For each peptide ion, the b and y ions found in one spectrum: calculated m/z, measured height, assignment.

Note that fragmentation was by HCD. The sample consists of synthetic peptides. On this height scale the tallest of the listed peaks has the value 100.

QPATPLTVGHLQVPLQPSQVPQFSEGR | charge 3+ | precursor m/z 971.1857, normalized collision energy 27
175.119 4 "y(1)+";
181.095 1 "y(3)++";
226.119 5 "b(2)+";
232.140 6 "y(2)+";
297.156 4 "b(3)+";
361.183 3 "y(3)+";
398.203 6 "b(4)+";
410.701 12 "y(7)++";
448.215 6 "y(4)+";
501.772 1 "b(10)++";
558.314 2 "b(11)++";
595.283 4 "y(5)+";
616.307 37 "y(11)++";
622.343 3 "b(12)++";
680.336 6 "y(12)++";
723.342 2 "y(6)+";
785.405 47 "y(14)++";
820.395 84 "y(7)+";
834.939 6 "y(15)++";
840.975 6 "b(16)++";
898.968 1 "y(16)++";
919.463 13 "y(8)+";
1046.581 1 "b(20)++";
1047.522 5 "y(9)+";
1052.550 3 "y(19)++";
1134.554 7 "y(10)+";
1152.608 2 "y(21)++";
1231.607 100 "y(11)+";
1257.677 20 "y(23)++";
1308.201 2 "y(24)++";
1342.748 7 "b(13)+";
1343.719 9 "y(25)++";
1359.665 7 "y(12)+";
1392.246 1 "y(26)++";
1472.749 3 "y(13)+";
1569.802 36 "y(14)+";
1668.870 3 "y(15)+";
1680.943 1 "b(16)+";
1796.929 2 "y(16)+";
1910.013 1 "y(17)+"

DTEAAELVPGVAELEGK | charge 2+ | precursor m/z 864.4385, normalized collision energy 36
147.113 2 "y(1)+";
204.134 16 "y(2)+";
217.082 16 "b(2)+";
333.177 6 "y(3)+";
346.124 22 "b(3)+";
417.162 22 "b(4)+";
446.261 15 "y(4)+";
488.199 15 "b(5)+";
575.304 12 "y(5)+";
617.241 15 "b(6)+";
646.341 14 "y(6)+";
730.325 6 "b(7)+";
745.409 4 "y(7)+";
802.430 8 "y(8)+";
899.483 100 "y(9)+";
998.552 17 "y(10)+";
1111.636 7 "y(11)+";
1240.678 3 "y(12)+";
1311.715 3 "y(13)+"

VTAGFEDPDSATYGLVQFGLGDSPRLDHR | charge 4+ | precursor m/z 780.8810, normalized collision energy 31
175.119 14 "y(1)+";
201.123 8 "b(2)+";
272.160 1 "b(3)+";
294.163 4 "y(7)+++";
312.178 100 "y(2)+";
329.182 2 "b(4)+";
397.225 1 "y(6)++";
427.205 1 "y(3)+";
440.741 12 "y(7)++";
476.250 3 "b(5)+";
498.254 1 "y(8)++";
526.765 7 "y(9)++";
540.289 1 "y(4)+";
583.307 3 "y(10)++";
605.293 4 "b(6)+";
611.818 22 "y(11)++";
644.003 1 "y(17)+++";
685.352 30 "y(12)++";
720.320 10 "b(7)+";
749.381 33 "y(13)++";
798.916 25 "y(14)++";
817.373 1 "b(8)+";
855.458 7 "y(15)++";
880.475 5 "y(7)+";
883.968 25 "y(16)++";
932.400 2 "b(9)+";
950.454 1 "y(26)+++";
965.500 10 "y(17)++";
1016.024 5 "y(18)++";
1019.432 3 "b(10)+";
1051.542 2 "y(19)++";
1090.469 3 "b(11)+";
1095.059 1 "y(20)++";
1152.572 1 "y(21)++";
1191.516 3 "b(12)+";
1201.098 1 "y(22)++";
1354.580 1 "b(13)+";
1411.601 4 "b(14)+";
1524.685 1 "b(15)+"

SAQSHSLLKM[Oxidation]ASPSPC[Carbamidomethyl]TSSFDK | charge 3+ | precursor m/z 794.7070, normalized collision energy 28
147.113 12 "y(1)+";
409.208 8 "y(3)+";
471.205 21 "y(8)++";
563.248 18 "y(10)++";
585.800 9 "b(11)++";
629.316 22 "b(12)++";
711.342 16 "b(7)+";
721.359 14 "b(14)++";
779.847 15 "y(14)++";
824.426 36 "b(8)+";
936.448 13 "y(17)++";
941.403 55 "y(8)+";
1004.977 11 "y(18)++";
1028.435 14 "y(9)+";
1048.493 9 "y(19)++";
1125.488 100 "y(10)+";
1212.520 15 "y(11)+";
1283.557 8 "y(12)+"

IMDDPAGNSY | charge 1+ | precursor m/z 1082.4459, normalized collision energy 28
245.132 6 "b(2)+";
269.113 3 "y(2)+";
360.159 3 "b(3)+";
383.156 2 "y(3)+";
440.178 2 "y(4)+";
475.186 18 "b(4)+";
511.215 2 "y(5)+";
572.238 10 "b(5)+";
608.267 100 "y(6)+";
643.276 25 "b(6)+";
700.297 21 "b(7)+";
723.294 11 "y(7)+";
814.340 25 "b(8)+";
838.321 4 "y(8)+";
901.372 19 "b(9)+";
969.362 2 "y(9)+"

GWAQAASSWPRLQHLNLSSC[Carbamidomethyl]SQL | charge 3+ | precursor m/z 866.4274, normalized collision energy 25
244.108 100 "b(2)+";
260.160 14 "y(2)+";
315.145 38 "b(3)+";
514.241 19 "b(5)+";
681.287 12 "y(6)+";
794.371 13 "y(7)+";
826.930 27 "y(14)++";
845.434 17 "b(15)++";
963.486 12 "y(16)++";
1007.002 37 "y(17)++";
1042.521 63 "y(18)++";
1078.039 53 "y(19)++";
1142.069 36 "y(20)++";
1158.557 17 "y(10)+";
1169.561 34 "b(21)++";
1177.587 41 "y(21)++";
1233.590 16 "b(22)++";
1286.616 13 "y(11)+"

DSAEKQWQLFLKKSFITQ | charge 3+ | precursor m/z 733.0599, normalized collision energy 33
147.076 100 "y(1)+";
203.066 15 "b(2)+";
248.124 69 "y(2)+";
274.103 7 "b(3)+";
361.208 2 "y(3)+";
403.146 12 "b(4)+";
423.193 6 "b(7)++";
487.222 13 "b(8)++";
531.241 6 "b(5)+";
543.764 7 "b(9)++";
556.329 2 "y(9)++";
659.299 24 "b(6)+";
723.404 9 "y(6)+";
769.940 4 "y(12)++";
801.936 4 "b(13)++";
833.969 3 "y(13)++";
845.379 14 "b(7)+";
851.499 12 "y(7)+";
898.017 7 "y(14)++";
918.986 11 "b(15)++";
962.538 7 "y(15)++";
964.583 12 "y(8)+";
973.437 15 "b(8)+";
975.528 17 "b(16)++";
1026.052 8 "b(17)++";
1086.521 8 "b(9)+";
1111.651 8 "y(9)+";
1224.735 4 "y(10)+";
1233.590 4 "b(10)+";
1346.674 3 "b(11)+"

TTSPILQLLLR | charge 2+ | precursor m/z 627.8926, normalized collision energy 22
175.119 4 "y(1)+";
203.103 6 "b(2)+";
288.203 4 "y(2)+";
290.135 7 "b(3)+";
401.287 2 "y(3)+";
483.329 100 "y(8)++";
500.271 4 "b(5)+";
514.371 3 "y(4)+";
526.845 40 "y(9)++";
577.369 1 "y(10)++";
642.430 7 "y(5)+";
755.514 7 "y(6)+";
854.498 1 "b(8)+";
868.598 1 "y(7)+";
965.651 60 "y(8)+";
1052.683 16 "y(9)+"

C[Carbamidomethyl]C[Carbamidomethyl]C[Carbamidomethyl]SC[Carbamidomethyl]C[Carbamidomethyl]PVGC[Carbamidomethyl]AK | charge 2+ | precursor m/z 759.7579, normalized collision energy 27
147.113 10 "y(1)+";
218.150 22 "y(2)+";
321.069 65 "b(2)+";
378.181 18 "y(3)+";
396.181 1 "y(7)++";
435.202 100 "y(4)+";
476.196 1 "y(8)++";
481.099 35 "b(3)+";
519.712 1 "y(9)++";
534.270 9 "y(5)+";
568.131 16 "b(4)+";
599.727 7 "y(10)++";
631.323 100 "y(6)+";
679.743 16 "y(11)++";
728.162 9 "b(5)+";
791.354 48 "y(7)+";
888.193 11 "b(6)+";
951.385 42 "y(8)+";
985.245 2 "b(7)+";
1038.417 73 "y(9)+";
1084.314 11 "b(8)+";
1141.335 3 "b(9)+";
1198.447 94 "y(10)+";
1301.366 3 "b(10)+";
1358.478 5 "y(11)+";
1372.403 2 "b(11)+"

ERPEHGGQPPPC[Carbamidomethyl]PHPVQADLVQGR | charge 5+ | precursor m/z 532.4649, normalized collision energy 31
175.119 11 "y(1)+";
230.137 8 "y(4)++";
232.140 21 "y(2)+";
325.156 5 "b(5)++";
330.158 3 "b(9)+++";
360.199 100 "y(3)+";
382.178 3 "b(7)++";
446.207 77 "b(8)++";
459.267 54 "y(4)+";
494.733 17 "b(9)++";
512.246 4 "b(4)+";
526.241 6 "b(14)+++";
543.260 4 "b(10)++";
572.352 17 "y(5)+";
591.614 19 "b(16)+++";
634.301 21 "b(17)+++";
649.305 10 "b(5)+";
687.378 8 "y(6)+";
696.322 34 "b(19)+++";
788.857 5 "b(14)++";
891.407 39 "b(8)+";
1043.979 17 "b(19)++";
1100.521 4 "b(20)++"

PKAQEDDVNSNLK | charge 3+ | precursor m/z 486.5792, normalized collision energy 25
147.113 4 "y(1)+";
213.129 1 "b(4)++";
226.155 3 "b(2)+";
231.140 1 "y(4)++";
260.197 3 "y(2)+";
277.650 3 "b(5)++";
288.161 3 "y(5)++";
297.192 1 "b(3)+";
335.164 20 "b(6)++";
337.695 6 "y(6)++";
374.240 3 "y(3)+";
392.677 51 "b(7)++";
395.209 1 "y(7)++";
425.251 4 "b(4)+";
442.211 9 "b(8)++";
452.722 1 "y(8)++";
461.272 23 "y(4)+";
499.233 4 "b(9)++";
542.749 1 "b(10)++";
554.293 4 "b(5)+";
575.315 100 "y(5)+";
599.770 3 "b(11)++";
616.791 1 "y(11)++";
656.312 2 "b(12)++";
669.320 6 "b(6)+";
674.383 18 "y(6)+";
680.839 6 "y(12)++";
784.347 42 "b(7)+";
789.410 17 "y(7)+";
883.416 7 "b(8)+";
904.437 7 "y(8)+";
1033.480 1 "y(9)+";
1198.533 1 "b(11)+"

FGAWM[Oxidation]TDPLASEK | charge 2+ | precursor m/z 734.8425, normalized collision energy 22
147.113 10 "y(1)+";
205.097 15 "b(2)+";
276.134 21 "b(3)+";
276.155 5 "y(2)+";
363.187 40 "y(3)+";
434.225 48 "y(4)+";
462.214 27 "b(4)+";
504.239 4 "y(9)++";
547.309 2 "y(5)+";
597.279 100 "y(10)++";
609.249 30 "b(5)+";
632.798 35 "y(11)++";
644.361 68 "y(6)+";
661.308 14 "y(12)++";
710.297 8 "b(6)+";
759.388 26 "y(7)+";
825.324 28 "b(7)+";
860.436 55 "y(8)+";
1007.471 48 "y(9)+";
1035.460 6 "b(9)+";
1106.498 10 "b(10)+";
1193.530 12 "b(11)+";
1193.551 12 "y(10)+";
1321.609 2 "y(12)+"

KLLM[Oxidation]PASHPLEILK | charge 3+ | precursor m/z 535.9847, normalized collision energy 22
147.113 28 "y(1)+";
242.186 9 "b(2)+";
260.197 7 "y(2)+";
355.270 4 "b(3)+";
356.734 53 "y(6)++";
373.281 8 "y(3)+";
425.263 9 "y(7)++";
447.747 69 "b(8)++";
496.273 3 "b(9)++";
502.306 10 "b(4)+";
502.324 10 "y(4)+";
552.815 33 "b(10)++";
552.824 33 "y(10)++";
615.408 3 "y(5)+";
617.337 31 "b(11)++";
626.342 23 "y(11)++";
670.396 3 "b(6)+";
673.879 42 "b(12)++";
682.884 53 "y(12)++";
712.460 74 "y(6)+";
730.421 40 "b(13)++";
739.426 100 "y(13)++";
757.428 9 "b(7)+";
849.519 4 "y(7)+";
894.487 16 "b(8)+";
936.551 6 "y(8)+";
1104.641 13 "y(10)+"